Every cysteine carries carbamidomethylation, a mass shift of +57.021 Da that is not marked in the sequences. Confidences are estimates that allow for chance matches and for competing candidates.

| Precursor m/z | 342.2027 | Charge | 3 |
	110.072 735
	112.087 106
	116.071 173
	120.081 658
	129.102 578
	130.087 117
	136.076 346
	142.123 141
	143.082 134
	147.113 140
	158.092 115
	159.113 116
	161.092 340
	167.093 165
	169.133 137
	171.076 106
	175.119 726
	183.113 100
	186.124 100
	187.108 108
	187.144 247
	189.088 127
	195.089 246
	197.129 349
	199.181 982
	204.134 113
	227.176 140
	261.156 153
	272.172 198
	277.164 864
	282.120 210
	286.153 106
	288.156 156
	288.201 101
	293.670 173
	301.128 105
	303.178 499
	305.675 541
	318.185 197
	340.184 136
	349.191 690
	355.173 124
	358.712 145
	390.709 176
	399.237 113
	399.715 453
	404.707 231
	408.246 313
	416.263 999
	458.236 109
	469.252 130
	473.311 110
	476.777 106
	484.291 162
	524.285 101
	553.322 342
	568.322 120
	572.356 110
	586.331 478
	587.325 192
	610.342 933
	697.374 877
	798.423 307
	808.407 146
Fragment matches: 416.263: y3, 199.181: a2, 610.342: y5, 697.374: y6, 277.164: y4(2+), 110.072: immonium H, 175.119: y1, 349.191: y6(2+), 305.675: y5(2+), 303.178: y2, 399.715: y7(2+), 553.322: y4, 161.092: int. TS-CO, 798.423: y7, 195.089: int. GH, 282.120: int. SGH, 390.709: y7-H2O(2+), 167.093: int. GH-CO, 227.176: b2, 340.184: y6-H2O(2+), 189.088: int. TS, 158.092: y1-NH3, 399.237: y3-NH3, 286.153: y2-NH3, 112.087: immonium R-NH3, 171.076: int. TS-H2O
Shortlist:
- LLTSGHLQR 99%
Modifications: none
Calculated mass: 1023.5825 Da
Precursor mass error: +3.6 ppm
Explained intensity: 60%
Cleavages seen: 7 of 8
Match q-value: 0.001
Measured neutral mass: 1023.586 Da

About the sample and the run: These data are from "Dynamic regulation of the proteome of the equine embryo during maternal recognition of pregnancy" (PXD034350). Source species: Equus caballus. Experimental condition: material: embryo (conceptus). Enzyme: trypsin. Acquired on Q Exactive HF with HCD.